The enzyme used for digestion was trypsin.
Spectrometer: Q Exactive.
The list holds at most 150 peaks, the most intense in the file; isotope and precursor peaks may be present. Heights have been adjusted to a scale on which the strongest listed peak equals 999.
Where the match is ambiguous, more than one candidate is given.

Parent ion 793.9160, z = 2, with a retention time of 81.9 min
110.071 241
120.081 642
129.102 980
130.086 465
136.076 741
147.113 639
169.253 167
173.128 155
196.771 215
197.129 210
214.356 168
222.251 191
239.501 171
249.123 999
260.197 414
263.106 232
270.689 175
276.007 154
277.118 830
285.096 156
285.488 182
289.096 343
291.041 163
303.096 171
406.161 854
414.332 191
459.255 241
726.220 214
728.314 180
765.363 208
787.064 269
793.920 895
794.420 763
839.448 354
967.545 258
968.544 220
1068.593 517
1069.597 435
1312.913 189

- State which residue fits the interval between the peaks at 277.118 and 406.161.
  The spacing comes out at 129.043. That corresponds to glutamate (E), residue mass 129.043.

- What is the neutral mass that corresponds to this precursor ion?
  Evaluating 2 × (m/z − 1.00728) gives 1585.817 Da.

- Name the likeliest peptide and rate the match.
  {"FEEITKEVSTYIK": "almost certain"}

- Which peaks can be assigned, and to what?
  imm(F) 120.081, y1-H2O 129.102, y1-NH3 130.086, imm(Y) 136.076, y1 147.113, a2 249.123, y2 260.197, b2 277.118, b3 406.161, p^2 793.920, p^2 13C 794.420, y7 839.448, y8 967.545, y8 13C 968.544, y9 1068.593, y9 13C 1069.597